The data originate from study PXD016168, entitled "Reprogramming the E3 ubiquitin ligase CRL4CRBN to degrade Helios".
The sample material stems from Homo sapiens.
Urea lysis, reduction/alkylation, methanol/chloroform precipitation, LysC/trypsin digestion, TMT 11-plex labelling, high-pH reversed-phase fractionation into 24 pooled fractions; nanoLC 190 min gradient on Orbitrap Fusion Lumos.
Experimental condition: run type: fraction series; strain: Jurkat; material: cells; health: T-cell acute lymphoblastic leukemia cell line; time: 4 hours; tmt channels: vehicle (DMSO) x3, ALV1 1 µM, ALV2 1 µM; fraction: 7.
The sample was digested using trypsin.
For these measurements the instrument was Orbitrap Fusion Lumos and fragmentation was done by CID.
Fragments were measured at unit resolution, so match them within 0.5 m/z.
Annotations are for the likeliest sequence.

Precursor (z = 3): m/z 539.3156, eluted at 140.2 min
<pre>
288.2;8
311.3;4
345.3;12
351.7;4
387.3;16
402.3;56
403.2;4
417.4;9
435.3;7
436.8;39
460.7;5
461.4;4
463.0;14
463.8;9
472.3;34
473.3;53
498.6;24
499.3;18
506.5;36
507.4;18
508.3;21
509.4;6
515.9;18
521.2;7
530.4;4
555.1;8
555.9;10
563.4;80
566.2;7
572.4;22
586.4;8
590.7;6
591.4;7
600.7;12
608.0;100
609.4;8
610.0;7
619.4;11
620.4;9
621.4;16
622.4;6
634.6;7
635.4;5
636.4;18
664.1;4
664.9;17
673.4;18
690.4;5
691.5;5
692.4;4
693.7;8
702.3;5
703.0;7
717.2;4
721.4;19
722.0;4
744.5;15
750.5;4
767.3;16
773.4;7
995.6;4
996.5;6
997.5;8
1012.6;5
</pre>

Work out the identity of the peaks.
288.2 (y2) | 345.3 (y3) | 402.3 (y4) | 403.2 (y4+i) | 436.8 (b7^2) | 461.4 (b3) | 472.3 (b8^2) | 473.3 (y5) | 515.9 (b9^2) | 563.4 (b10-H2O^2) | 572.4 (b10^2) | 586.4 (y6) | 608.0 (b11^2) | 636.4 (b12^2) | 664.9 (b13^2) | 673.4 (y7) | 702.3 (b5) | 721.4 (b14^2) | 744.5 (y8) | 773.4 (b6) | 1012.6 (b9-H2O)

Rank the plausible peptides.
- [TMT6plex]-SSGLQAVASIAGGIR, high